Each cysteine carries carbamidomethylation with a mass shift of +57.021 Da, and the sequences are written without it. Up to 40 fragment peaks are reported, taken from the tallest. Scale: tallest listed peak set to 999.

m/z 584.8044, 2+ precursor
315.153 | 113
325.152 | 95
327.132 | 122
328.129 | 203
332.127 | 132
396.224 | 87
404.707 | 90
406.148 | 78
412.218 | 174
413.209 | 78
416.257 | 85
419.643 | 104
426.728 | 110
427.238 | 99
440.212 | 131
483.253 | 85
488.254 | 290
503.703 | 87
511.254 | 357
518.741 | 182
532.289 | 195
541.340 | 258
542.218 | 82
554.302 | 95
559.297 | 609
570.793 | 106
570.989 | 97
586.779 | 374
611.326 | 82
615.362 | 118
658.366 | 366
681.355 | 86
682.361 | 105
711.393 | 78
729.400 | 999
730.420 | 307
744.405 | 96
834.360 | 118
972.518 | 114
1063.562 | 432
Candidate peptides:
#1 DPNLAVAGGGAAR, probability 90%
Mods: none
Precursor mass error: -4.6 ppm
Cleavages seen: 5 of 12
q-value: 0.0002
From protein: Riboflavin biosynthesis protein RibD (CCNA_00929, A0A0H3C5Y7)
Protein positions: 115-127
Species: Caulobacter vibrioides
Observed mass: 1167.594 Da
Marked peaks: b3 327.132, internal PNLA 396.224, a4 412.218, b4 440.212, y6 488.254, b5 511.254, y7 559.297, y8 658.366, b7 681.355, y9 729.400

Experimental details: The sample originates from Caulobacter vibrioides NA1000. Sample conditions: strain: NA1000; medium: PYE. Enzyme: trypsin. Analysis was carried out on timsTOF Pro.